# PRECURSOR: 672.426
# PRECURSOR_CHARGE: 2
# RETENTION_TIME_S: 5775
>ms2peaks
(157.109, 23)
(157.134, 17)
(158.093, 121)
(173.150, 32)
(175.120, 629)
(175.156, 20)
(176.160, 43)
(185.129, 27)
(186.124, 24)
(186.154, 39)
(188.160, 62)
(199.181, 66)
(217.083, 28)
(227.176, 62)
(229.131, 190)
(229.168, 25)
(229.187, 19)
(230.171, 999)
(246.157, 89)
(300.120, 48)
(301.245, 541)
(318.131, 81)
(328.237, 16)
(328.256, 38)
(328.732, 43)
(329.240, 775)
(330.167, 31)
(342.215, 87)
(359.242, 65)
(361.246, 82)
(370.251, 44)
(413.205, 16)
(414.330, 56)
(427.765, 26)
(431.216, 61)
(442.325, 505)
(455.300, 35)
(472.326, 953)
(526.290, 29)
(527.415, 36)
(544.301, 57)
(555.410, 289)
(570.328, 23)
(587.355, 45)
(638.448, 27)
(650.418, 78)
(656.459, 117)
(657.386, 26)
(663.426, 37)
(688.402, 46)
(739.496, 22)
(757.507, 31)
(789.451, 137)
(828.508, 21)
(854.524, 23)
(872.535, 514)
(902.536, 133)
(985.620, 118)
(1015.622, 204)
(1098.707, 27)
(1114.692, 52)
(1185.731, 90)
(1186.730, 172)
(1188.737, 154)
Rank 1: [TMT6plex]-VLITTDLLAR, 99%
Theoretical neutral mass: 1342.8387 Da | Share of listed intensity explained: 86% | Bonds covered: 9 of 9 | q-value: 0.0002 | Order taken from the database: none
Assignments: {"175.120": "y1 +R", "246.157": "y2 +A", "359.242": "y3 +L", "472.326": "y4 +L", "587.355": "y5 +D", "688.402": "y6 +T", "789.451": "y7 +T", "902.536": "y8 +I", "1015.622": "y9 +L", "329.240": "b1 +[TMT6plex]-V", "442.325": "b2 +L", "555.410": "b3 +I", "656.459": "b4 +T", "757.507": "b5 +T", "872.535": "b6 +D", "985.620": "b7 +L", "1098.707": "b8 +L", "157.109": "y1-18", "158.093": "y1-17", "229.131": "y2-17", "342.215": "y3-17", "455.300": "y4-17", "570.328": "y5-17", "638.448": "b4-18", "739.496": "b5-18", "854.524": "b6-18", "301.245": "a1", "414.330": "a2", "527.415": "a3", "663.426": "parent-18^2", "157.134": "int LA-28", "185.129": "int LA", "199.181": "int LI-28", "217.083": "int TD", "227.176": "int LI", "300.120": "int TTD-18", "318.131": "int TTD", "330.167": "int TDL", "431.216": "int ITTD", "230.171": "whole tag"}

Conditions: Sample: Drosophila melanogaster. Conditions of this sample: run type: fraction series; strain: w1118; material: thorax (skeletal muscle), male; mixed conditions: age 1 week and 8 weeks; fraction: 11. Digestion enzyme: trypsin. MS2 spectra: HCD, acquired on Orbitrap Fusion.